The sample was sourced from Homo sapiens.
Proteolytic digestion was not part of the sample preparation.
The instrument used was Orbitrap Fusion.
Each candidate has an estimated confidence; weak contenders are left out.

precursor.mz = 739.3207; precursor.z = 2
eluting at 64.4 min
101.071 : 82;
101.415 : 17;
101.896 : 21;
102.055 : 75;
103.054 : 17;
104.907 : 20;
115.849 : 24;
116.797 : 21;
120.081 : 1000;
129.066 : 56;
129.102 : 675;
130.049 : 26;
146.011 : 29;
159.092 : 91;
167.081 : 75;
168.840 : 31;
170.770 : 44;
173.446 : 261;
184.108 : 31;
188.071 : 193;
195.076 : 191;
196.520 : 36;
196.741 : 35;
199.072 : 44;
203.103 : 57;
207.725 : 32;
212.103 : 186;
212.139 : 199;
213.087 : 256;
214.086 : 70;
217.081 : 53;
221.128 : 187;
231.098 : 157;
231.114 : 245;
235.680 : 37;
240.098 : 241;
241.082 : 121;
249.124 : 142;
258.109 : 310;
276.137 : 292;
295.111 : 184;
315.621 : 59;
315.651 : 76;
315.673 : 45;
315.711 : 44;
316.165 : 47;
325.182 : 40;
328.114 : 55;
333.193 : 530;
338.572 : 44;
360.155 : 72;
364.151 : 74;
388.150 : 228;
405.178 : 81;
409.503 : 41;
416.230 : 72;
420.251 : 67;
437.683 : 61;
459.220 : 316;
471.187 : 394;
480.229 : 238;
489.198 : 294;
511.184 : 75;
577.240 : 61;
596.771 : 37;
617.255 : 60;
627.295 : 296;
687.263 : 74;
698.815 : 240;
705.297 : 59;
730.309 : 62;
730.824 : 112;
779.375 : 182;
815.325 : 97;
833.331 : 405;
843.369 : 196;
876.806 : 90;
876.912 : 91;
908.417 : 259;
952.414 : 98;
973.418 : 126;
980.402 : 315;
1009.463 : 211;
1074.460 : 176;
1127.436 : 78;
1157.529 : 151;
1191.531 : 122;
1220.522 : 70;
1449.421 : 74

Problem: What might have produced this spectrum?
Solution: QEFTESEFM(ox)KW (prob. 0.99)

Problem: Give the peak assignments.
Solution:
a1	101.071
imm(E)	102.055
imm(F)	120.081
imm(W)	159.092
b2-H2O	240.098
b2-NH3	241.082
b2	258.109
y2-NH3	316.165
y2	333.193
int(SEF)	364.151
b3-NH3	388.150
b3	405.178
y3-CH4SO	416.230
y3	480.229
b4-NH3	489.198
int(SEFM(ox))	511.184
b5-H2O	617.255
y4	627.295
prec-H2O++	730.309
y6-CH4SO	779.375
b7-H2O	833.331
y6	843.369
y7-CH4SO	908.417
b8-H2O	980.402
y8-CH4SO	1009.463
b9-H2O	1127.436
y9	1220.522

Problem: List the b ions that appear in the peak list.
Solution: b2 and b3.